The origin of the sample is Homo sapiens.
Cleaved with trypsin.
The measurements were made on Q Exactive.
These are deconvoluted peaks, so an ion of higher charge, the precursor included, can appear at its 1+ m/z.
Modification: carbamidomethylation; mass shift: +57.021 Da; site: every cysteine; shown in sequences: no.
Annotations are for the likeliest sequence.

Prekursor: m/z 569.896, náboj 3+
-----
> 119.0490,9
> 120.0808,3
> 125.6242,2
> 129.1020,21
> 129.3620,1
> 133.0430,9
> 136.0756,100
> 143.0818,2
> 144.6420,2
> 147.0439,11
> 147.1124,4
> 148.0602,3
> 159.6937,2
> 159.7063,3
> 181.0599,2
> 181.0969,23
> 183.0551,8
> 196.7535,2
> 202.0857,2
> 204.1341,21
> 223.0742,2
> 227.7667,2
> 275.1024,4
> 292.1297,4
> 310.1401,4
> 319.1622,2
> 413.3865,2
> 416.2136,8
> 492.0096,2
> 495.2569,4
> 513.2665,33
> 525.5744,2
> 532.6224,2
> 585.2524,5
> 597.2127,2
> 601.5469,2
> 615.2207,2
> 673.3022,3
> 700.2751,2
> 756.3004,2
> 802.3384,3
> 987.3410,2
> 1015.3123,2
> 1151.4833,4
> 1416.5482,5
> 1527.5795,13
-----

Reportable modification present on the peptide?
No modification to report.

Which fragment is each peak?
147.1124 (y1); 204.1341 (y2); 319.1622 (y3); 416.2136 (y4); 513.2665 (y5); 673.3022 (y6); 802.3384 (y7); 585.2524 (y10++); 1416.5482 (y12); 292.1297 (b2); 129.1020 (y1-H2O); 495.2569 (y5-H2O); 1151.4833 (y10-H2O); 700.2751 (y12-NH3++); 1527.5795 (y13-NH3); 275.1024 (b2-NH3); 310.1401 (int PPD); 133.0430 (Imm-C(cam)); 136.0756 (Imm-Y)

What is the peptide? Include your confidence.
YQSCHTEECPPDGK
Confidence: near certain, 99%
Not ruled out: -

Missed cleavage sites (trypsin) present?
Zero missed sites.

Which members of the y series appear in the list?
y1, y2, y3, y4, y5, y6, y7, y10 and y12.

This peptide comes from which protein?
A disintegrin and metalloproteinase with thrombospondin motifs 8 (ADAMTS8, Q9UP79), residues 572 to 585.